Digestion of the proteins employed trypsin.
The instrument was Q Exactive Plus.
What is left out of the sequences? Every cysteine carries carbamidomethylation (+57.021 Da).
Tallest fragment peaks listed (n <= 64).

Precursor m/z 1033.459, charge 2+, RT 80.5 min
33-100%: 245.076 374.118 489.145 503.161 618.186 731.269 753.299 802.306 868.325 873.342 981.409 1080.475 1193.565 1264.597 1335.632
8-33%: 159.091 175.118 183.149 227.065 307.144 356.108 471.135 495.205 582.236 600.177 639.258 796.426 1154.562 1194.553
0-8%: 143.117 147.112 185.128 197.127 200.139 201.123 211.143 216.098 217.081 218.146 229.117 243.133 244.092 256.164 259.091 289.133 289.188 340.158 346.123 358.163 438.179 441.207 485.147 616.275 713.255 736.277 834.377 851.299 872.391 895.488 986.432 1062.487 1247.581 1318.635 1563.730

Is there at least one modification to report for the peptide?
The answer is yes: acetylation on the N-terminus.

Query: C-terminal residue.
K, lysine.

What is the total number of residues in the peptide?
The peptide has 19 residues.

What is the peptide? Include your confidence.
  (ac)-SDEEDIAALVIDNGSGMCK (almost certain, 99%)

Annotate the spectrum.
[(147.112, "y1"), (307.144, "y2"), (438.179, "y3"), (495.205, "y4"), (582.236, "y5"), (639.258, "y6"), (753.299, "y7"), (868.325, "y8"), (981.409, "y9"), (1080.475, "y10"), (1193.565, "y11"), (1264.597, "y12"), (1335.632, "y13"), (1563.730, "y15"), (245.076, "b2"), (374.118, "b3"), (503.161, "b4"), (618.186, "b5"), (731.269, "b6"), (802.306, "b7"), (873.342, "b8"), (986.432, "b9"), (289.133, "y2-H2O"), (736.277, "y7-NH3"), (851.299, "y8-NH3"), (1247.581, "y12-NH3"), (227.065, "b2-H2O"), (356.108, "b3-H2O"), (485.147, "b4-H2O"), (600.177, "b5-H2O"), (713.255, "b6-H2O"), (217.081, "a2"), (346.123, "a3"), (185.128, "int IA"), (201.123, "int DI-CO"), (229.117, "int DI"), (256.164, "int IAA"), (259.091, "int EE"), (489.145, "int DEED")]